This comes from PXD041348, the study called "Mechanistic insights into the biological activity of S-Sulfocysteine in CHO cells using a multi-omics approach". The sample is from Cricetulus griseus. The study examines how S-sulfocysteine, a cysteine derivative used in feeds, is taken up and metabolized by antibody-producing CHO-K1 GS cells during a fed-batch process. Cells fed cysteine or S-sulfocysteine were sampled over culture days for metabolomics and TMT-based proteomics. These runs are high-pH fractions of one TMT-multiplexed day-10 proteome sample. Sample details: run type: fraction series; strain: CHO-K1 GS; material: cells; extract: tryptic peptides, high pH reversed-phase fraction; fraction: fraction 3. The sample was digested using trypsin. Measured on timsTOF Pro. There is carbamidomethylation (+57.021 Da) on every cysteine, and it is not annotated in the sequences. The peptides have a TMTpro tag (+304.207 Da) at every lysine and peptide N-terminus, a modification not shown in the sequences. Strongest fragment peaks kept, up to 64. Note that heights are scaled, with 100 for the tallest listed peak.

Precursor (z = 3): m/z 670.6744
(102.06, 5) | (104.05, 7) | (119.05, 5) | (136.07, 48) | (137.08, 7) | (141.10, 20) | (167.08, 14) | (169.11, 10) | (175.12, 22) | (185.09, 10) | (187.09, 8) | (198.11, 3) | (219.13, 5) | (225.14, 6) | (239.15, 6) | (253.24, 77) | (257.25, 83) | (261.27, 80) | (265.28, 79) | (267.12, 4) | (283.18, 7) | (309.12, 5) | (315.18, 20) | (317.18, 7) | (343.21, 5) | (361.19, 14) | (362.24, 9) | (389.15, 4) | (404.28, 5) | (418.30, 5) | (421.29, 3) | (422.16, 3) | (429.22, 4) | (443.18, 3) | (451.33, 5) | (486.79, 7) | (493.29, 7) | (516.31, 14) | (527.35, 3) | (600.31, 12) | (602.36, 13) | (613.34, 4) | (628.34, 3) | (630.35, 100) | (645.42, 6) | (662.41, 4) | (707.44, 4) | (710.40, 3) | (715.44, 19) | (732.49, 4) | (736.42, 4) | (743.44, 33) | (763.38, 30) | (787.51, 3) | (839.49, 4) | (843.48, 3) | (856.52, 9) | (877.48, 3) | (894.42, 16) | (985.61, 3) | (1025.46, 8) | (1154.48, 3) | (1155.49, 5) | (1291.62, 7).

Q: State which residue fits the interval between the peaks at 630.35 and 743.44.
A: A residue mass of 113.08, that of leucine or isoleucine (L/I), matches the observed gap of 113.09.

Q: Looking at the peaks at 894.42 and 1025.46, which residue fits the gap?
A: Observed 131.04, residue mass 131.04, matched to methionine (M).

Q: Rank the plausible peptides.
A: GPGNLLEMMYQEPAR
Estimated probability: 0.99
Alternative assignments: none found

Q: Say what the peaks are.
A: 102.06 (E immonium) | 104.05 (M immonium) | 136.07 (Y immonium) | 175.12 (y1) | 343.21 (y3) | 362.24 (b1) | 516.31 (b3) | 600.31 (y5) | 602.36 (a4) | 630.35 (b4) | 715.44 (a5) | 743.44 (b5) | 763.38 (y6) | 839.49 (b6-NH3) | 856.52 (b6) | 894.42 (y7) | 1025.46 (y8) | 1154.48 (y9)

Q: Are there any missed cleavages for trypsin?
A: No, none.

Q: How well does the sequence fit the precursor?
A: A theoretical m/z of 670.6751 puts the error at -1.1 ppm.